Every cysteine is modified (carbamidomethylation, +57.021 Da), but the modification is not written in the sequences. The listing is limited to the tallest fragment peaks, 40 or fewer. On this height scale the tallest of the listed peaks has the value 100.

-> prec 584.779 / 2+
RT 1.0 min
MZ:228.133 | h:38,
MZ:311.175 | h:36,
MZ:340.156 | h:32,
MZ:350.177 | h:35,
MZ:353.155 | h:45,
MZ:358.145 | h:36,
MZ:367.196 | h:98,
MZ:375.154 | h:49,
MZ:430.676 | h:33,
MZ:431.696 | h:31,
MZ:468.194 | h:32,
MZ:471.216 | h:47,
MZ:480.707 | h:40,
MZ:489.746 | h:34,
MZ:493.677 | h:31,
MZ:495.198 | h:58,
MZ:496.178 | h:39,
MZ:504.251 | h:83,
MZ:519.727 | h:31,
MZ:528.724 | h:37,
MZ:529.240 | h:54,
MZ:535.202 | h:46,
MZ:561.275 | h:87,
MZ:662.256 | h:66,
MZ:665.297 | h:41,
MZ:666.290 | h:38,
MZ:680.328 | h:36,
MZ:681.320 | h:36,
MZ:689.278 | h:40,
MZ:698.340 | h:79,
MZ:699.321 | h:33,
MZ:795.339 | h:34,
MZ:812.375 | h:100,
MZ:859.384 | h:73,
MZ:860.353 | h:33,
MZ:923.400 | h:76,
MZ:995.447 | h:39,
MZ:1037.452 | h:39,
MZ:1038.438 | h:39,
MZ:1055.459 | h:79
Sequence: INENHGHGYK
Confidence: 99%
Chemical formula: C50H73N17O16
Backbone bonds with an ion: 8 of 9
Source protein: Alpha-2-HS-glycoprotein-like (LOC116058870, A0A8D0AE30)
Position in protein: 44-53
Explained peaks: 812.375 y7, 367.196 y3, 561.275 y5, 504.251 y4, 698.340 y6, 1055.459 y9, 923.400 y8-H2O, 859.384 b8, 471.216 b4, 665.297 b6, 1037.452 y9-H2O, 1038.438 y9-NH3, 228.133 b2

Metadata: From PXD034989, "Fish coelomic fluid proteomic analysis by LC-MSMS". Enzymatic digestion was performed using trypsin. The instrument was timsTOF Pro.